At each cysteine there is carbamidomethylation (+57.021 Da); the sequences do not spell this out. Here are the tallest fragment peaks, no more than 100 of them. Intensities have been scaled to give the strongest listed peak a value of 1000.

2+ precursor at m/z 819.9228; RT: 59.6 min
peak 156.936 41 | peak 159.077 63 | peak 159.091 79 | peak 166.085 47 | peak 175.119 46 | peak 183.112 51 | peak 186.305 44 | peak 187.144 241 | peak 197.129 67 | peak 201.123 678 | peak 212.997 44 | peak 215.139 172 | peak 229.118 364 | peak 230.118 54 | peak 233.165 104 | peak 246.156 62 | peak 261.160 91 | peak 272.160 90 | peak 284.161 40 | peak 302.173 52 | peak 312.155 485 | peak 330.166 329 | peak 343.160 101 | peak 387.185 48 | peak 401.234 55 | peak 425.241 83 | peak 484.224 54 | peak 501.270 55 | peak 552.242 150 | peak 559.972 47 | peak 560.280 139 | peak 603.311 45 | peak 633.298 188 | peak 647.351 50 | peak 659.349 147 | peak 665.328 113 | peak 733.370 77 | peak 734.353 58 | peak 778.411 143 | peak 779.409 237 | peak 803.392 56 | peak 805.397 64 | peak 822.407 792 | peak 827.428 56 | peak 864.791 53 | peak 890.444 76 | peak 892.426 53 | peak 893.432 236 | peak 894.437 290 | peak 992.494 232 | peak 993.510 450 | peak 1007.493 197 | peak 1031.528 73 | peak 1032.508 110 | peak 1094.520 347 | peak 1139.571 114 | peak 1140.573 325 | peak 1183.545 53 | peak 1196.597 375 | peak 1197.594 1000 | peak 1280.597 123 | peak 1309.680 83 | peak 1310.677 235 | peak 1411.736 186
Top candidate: DITLGFVDLLRDDF
Certainty: 0.99
PTMs: none
Observed mass: 1637.831 Da
Specificity: one end was not made by the enzyme
What each peak is: 166.085 (y1), 552.242 (y4), 665.328 (y5), 778.411 (y6), 893.432 (y7), 992.494 (y8), 1139.571 (y9), 1196.597 (y10), 1309.680 (y11), 229.118 (b2), 330.166 (b3), 312.155 (b3-H2O), 425.241 (b4-H2O), 201.123 (a2), 302.173 (a3), 272.160 (TLG internal)

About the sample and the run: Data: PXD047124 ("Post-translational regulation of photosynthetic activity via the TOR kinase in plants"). Species sampled: Nicotiana benthamiana. Recorded for this sample: material: leaf; treatment: biotin labelling; time: 30 min; extract: streptavidin enrichment of biotinylated proteins. Protease: trypsin. The mass spectrometer used was Q Exactive, with HCD as the fragmentation method.